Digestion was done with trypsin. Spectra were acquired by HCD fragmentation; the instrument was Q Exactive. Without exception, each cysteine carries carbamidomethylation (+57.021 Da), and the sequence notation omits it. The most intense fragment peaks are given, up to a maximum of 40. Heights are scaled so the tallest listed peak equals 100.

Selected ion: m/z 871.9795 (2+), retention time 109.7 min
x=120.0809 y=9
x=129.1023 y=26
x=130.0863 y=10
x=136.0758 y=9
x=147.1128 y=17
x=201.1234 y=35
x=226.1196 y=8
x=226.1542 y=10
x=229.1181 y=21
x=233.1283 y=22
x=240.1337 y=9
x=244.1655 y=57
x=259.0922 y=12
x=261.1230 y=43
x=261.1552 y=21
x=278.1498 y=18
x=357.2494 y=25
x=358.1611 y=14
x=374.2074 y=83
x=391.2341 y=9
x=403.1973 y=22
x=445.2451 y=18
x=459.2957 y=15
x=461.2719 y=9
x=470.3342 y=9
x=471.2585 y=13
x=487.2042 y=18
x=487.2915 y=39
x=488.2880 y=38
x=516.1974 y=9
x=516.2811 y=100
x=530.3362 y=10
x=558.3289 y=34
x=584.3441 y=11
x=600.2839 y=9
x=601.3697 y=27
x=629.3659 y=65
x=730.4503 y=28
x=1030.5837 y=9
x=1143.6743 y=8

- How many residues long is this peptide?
  15 residues long.

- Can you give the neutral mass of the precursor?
  Applying (m/z − 1.00728) × 2 yields 1741.944 Da.

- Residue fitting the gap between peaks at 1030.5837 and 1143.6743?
  With a residue mass of 113.0841, leucine or isoleucine (L/I) matches the gap of 113.0906.

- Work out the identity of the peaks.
  201.1234 [a2] | 129.1023 [y1-H2O] | 261.1552 [y2] | 229.1181 [b2] | 487.2042 [b4] | 147.1128 [y1] | 358.1611 [b3] | 130.0863 [y1-NH3] | 461.2719 [y4] | 1030.5837 [y9] | 600.2839 [b5] | 1143.6743 [y10]

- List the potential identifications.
  1. DLEELLDKVNITVNK	99%

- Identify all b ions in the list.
  b2, b3, b4 and b5.

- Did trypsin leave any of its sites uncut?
  After K8; 1 in total.

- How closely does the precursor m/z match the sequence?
  We calculate m/z 871.9804, so the error is -1.0 ppm.